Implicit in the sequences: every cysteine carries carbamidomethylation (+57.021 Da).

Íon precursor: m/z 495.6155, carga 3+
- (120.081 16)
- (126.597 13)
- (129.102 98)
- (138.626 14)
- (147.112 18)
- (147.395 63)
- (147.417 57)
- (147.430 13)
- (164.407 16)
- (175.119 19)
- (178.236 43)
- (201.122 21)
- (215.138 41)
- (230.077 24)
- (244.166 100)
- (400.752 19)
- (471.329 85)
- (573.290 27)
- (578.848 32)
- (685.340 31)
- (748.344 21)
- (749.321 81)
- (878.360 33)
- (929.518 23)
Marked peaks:
* 129.102 = y1-H2O
* 147.112 = y1
* 230.077 = b2
* 244.166 = y2
* 400.752 = y7++
* 471.329 = y4
* 578.848 = y10++
* 685.340 = b6
* 929.518 = y8
Possible sequences:
- NDVKVESEIVKPK	very strong
Molecular formula: C65H113N17O22 | Monoisotopic mass: 1483.8246 Da | Error: +0.0 ppm | Explained intensity: 47% | Cleavages seen: 7 of 12 | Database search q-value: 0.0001 | Precursor neutral mass: 1483.825 Da

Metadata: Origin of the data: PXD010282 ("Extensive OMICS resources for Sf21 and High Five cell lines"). Organisms in this study: Spodoptera frugiperda and Trichoplusia ni. Sample conditions: strain: High Five; material: cells; extract: tryptic peptides, high pH reversed-phase prefractionated; method: MaxQuant Andromeda peak list, HCD FTMS. Proteolytic enzyme: trypsin. Fragment m/z values are singly charged equivalents where a charge could be assigned, and as recorded otherwise.